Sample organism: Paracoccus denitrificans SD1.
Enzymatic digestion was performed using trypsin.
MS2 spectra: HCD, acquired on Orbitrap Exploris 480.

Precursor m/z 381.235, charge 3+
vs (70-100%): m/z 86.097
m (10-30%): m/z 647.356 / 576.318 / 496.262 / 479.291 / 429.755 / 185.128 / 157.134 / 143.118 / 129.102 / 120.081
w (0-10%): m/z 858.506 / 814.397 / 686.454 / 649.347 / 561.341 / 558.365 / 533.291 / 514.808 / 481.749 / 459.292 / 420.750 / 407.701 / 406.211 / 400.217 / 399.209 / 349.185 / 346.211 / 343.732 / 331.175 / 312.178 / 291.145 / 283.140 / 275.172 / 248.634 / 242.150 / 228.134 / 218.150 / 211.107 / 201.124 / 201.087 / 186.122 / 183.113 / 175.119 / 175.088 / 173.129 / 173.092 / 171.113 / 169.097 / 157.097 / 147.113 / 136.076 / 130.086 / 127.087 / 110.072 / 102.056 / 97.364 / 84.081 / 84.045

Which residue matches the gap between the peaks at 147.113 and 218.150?
The difference is 71.037, which corresponds to alanine (A), residue mass 71.037.

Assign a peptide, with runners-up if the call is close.
- LAVGDKVIAGAK (high, 99%)

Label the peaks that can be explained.
ion	m/z
immonium K-17	84.081
immonium L/I	86.097
y1-18	129.102
y1-17	130.086
int. AV-28	143.118
y1	147.113
int. VG	157.097
a2	157.134
int. AV	171.113
b2	185.128
y2-17	201.124
y2	218.150
int. AVG	228.134
int. IAG	242.150
y3	275.172
y7^2	343.732
y4	346.211
int. VGDK	400.217
y9-18^2	420.750
y9^2	429.755
y5	459.292
y10^2	479.291
y11^2	514.808
y6	558.365
y7	686.454
y9	858.506

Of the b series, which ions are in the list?
b2.

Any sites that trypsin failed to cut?
1 (after K6).

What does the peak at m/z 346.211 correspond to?
m/z 346.211 represents y4, namely the last 4 residues (AGAK), charge 1+.